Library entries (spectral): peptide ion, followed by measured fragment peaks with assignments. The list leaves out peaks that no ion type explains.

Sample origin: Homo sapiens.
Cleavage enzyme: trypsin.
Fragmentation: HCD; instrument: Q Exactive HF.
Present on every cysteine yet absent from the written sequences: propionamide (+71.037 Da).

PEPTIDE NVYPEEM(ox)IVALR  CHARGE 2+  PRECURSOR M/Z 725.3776
102.056 14 immonium E
136.076 89 immonium Y
175.119 39 y1+
186.124 99 a2+
214.119 80 b2+
377.183 28 b3+
390.166 11 YPE internal
458.309 9 y4+
505.285 10 y9-CH4SO++
537.288 59 y9++
618.819 28 y10++
847.477 15 y7+
976.512 18 y8+
1009.568 100 y9-CH4SO+
1073.567 90 y9+
1236.628 29 y10+
Confidence: 99%

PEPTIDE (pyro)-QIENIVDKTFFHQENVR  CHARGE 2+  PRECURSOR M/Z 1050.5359
175.119 84 y1+
197.129 22 a2+
354.170 24 b3+
468.210 80 b4+
581.294 95 b5+
645.334 46 y5+
653.342 61 y10++
710.853 24 y11++
760.390 29 y12++
782.394 62 y6+
929.465 61 y7+
1041.520 45 precursor-H2O++
1042.025 78 precursor-NH3++
1076.527 79 y8+
1177.578 100 y9+
1305.670 51 y10+
1420.701 95 y11+
1519.770 67 y12+
Confidence: 99%

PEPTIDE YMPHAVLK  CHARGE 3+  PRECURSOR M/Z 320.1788
70.066 47 immonium P
72.082 11 immonium V
74.061 4 y1++
84.081 42 immonium K-NH3
86.097 95 immonium L/I
104.053 21 immonium M
110.072 23 immonium H
129.102 43 y1-H2O+
130.086 24 y1-NH3+
136.076 100 immonium Y
143.118 11 AV-CO internal
147.113 36 y1+
171.113 7 AV internal
207.125 5 PH-CO internal
209.104 8 HA internal
235.119 18 PH internal
260.198 10 y2+
267.117 23 a2+
284.185 27 y5++
306.157 6 PHA internal
308.172 9 HAV internal
332.711 37 y6++
359.267 4 y3+
398.232 3 y7++
405.225 12 PHAV internal
421.257 6 HAVL internal
430.303 13 y4+
518.313 6 PHAVL internal
567.361 17 y5+
664.413 10 y6+
Confidence: 99%

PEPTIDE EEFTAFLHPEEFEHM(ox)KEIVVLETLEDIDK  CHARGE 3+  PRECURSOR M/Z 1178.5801
259.092 23 b2+
262.139 31 y2+
375.224 21 y3+
490.254 28 y4+
560.233 26 b5-H2O+
578.244 19 b5+
619.293 21 y5+
707.301 23 b6-H2O+
725.310 29 b6+
820.394 19 b7-H2O+
833.428 36 y7+
838.398 27 b7+
947.466 23 a8+
957.447 23 b8-H2O+
962.469 39 y8+
964.506 22 y16++
975.457 77 b8+
1065.481 22 b17-H2O++
1075.549 67 y9+
1157.241 20 precursor-CH4SO+++
1172.566 20 precursor-H2O+++
1174.621 74 y10+
1180.541 21 b19++
1230.096 19 b20++
1248.136 42 y21-CH4SO++
1273.695 60 y11+
1280.135 57 y21++
1280.636 100 y21++ isotope
1286.613 19 b21++
1316.663 20 y22-CH4SO++
1348.671 37 y22++
1386.774 41 y12+
1478.717 21 y24++
1515.812 48 y13+
1606.728 28 b13+
1643.909 24 y14+
1644.910 26 y14+ isotope
1743.787 19 b14+
Confidence: 99%

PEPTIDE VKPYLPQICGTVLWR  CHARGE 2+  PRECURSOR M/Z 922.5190
136.076 13 immonium Y
159.092 4 immonium W
175.119 10 y1+
201.123 3 TV internal
226.118 6 PQ internal
228.171 3 b2+
233.129 14 PY-CO internal
249.160 12 YL-CO internal
261.124 39 PY internal
277.155 6 YL internal
339.204 4 LPQ internal
374.209 25 PYL internal
502.304 8 KPYL internal
584.349 4 b5-NH3+
622.335 18 y10++
678.878 7 y11++
808.935 11 y13++
809.437 13 y13++ isotope
872.981 5 y14++
905.467 15 y7+
1018.553 8 y8+
1146.602 5 y9+
1226.628 4 y10-NH3+
1243.664 100 y10+
1356.752 11 y11+
1519.807 4 y12+
1520.814 4 y12+ isotope
1616.867 19 y13+
Confidence: 99%